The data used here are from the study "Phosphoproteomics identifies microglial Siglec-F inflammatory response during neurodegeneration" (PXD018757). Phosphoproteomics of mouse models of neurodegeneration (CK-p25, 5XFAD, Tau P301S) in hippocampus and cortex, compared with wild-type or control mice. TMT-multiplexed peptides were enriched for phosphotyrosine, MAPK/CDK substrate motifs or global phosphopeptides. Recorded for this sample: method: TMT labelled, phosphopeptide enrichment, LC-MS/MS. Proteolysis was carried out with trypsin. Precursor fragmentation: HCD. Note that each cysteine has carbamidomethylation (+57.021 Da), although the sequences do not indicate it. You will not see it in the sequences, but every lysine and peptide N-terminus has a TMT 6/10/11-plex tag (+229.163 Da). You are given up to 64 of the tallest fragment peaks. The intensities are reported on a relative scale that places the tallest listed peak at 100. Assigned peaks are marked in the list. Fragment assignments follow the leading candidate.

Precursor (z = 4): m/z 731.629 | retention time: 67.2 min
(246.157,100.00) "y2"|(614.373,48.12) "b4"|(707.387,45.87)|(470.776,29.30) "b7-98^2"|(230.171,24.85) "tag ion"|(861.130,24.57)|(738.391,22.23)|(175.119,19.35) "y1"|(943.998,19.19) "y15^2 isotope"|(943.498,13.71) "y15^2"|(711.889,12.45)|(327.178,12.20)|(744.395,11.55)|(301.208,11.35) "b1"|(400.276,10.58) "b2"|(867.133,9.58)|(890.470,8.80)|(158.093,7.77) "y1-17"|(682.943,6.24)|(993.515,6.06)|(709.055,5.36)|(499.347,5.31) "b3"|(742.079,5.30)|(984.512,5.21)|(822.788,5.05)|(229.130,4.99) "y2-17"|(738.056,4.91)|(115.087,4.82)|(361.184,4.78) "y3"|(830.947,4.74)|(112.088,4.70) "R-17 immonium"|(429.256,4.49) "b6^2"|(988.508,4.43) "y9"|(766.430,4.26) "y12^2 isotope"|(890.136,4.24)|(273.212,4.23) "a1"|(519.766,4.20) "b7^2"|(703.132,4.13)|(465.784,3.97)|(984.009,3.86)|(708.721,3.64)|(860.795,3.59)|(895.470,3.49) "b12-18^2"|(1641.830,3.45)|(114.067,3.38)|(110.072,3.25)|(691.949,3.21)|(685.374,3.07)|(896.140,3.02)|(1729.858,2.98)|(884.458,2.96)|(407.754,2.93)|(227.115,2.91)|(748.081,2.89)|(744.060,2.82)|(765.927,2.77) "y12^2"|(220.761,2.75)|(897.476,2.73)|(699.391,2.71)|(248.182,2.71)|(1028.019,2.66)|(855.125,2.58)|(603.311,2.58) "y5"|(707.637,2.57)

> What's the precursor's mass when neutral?
Result 2922.487 Da; calc: (m/z − 1.00728) × 4.

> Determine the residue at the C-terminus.
Arginine (R).

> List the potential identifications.
AVVDSRT(+79.97)PEEGKQSQAVIEDAR
Match probability: 0.98
Close rivals: none close

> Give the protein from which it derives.
Ras GTPase-activating-like protein IQGAP2 (Iqgap2, Q3UQ44), residues 1343 to 1364.

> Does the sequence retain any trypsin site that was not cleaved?
The sequence shows 2: after R6 and K12.

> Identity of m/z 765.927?
For m/z 765.927, the assignment is y12^2: the last 12 residues (GKQSQAVIEDAR), charge 2+.

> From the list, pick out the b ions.
b1, b2, b3, b4, b6 and b7.